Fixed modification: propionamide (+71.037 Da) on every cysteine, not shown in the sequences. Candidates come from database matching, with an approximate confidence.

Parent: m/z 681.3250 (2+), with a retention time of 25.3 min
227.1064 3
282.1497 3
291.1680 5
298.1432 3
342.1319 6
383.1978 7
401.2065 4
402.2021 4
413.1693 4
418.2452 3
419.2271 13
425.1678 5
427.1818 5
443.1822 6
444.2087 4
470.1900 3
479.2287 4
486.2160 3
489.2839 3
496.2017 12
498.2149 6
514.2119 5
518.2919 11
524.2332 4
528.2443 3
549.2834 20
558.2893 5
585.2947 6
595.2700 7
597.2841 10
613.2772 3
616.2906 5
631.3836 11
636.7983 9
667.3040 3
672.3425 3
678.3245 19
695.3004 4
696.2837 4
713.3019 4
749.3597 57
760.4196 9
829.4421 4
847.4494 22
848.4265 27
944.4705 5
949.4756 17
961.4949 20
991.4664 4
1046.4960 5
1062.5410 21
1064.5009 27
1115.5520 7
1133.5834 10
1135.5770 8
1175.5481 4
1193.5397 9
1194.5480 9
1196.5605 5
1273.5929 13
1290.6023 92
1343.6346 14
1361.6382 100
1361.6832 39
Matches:
* APEDTVAEMKDR	99%
Modified residues: none
Calculated mass: 1360.6293 Da
From protein: Microtubule-associated protein 1A (MAP1A, P78559)
Assigned peaks:
p: 1361.64
y11: 1290.60
y6: 749.36
y9: 1064.50
y7: 848.43
y4: 549.28
y5: 678.32
y8: 949.48
y11-NH3: 1273.59
b5-H2O: 496.20
y10++: 597.28
y11-H2O++: 636.80
y10 iso1: 1194.55
y10: 1193.54
b6-H2O: 595.27
internal PED: 342.13
b5: 514.21
y9-H2O: 1046.50
b4: 413.17
y3-NH3: 401.21
y9-NH3++: 524.23
y10-H2O: 1175.55
b6: 613.28
b3: 298.14
y3: 418.25
b10-NH3++: 528.24
a5: 486.22

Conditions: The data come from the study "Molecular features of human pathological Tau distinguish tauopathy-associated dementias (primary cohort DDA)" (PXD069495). The analysed material came from Homo sapiens. Conditions of this sample: material: cerebral cortex; clinical group: Alzheimer disease; extract: sarkosyl-insoluble fraction. Digestion of the proteins employed trypsin. MS instrument: timsTOF Pro.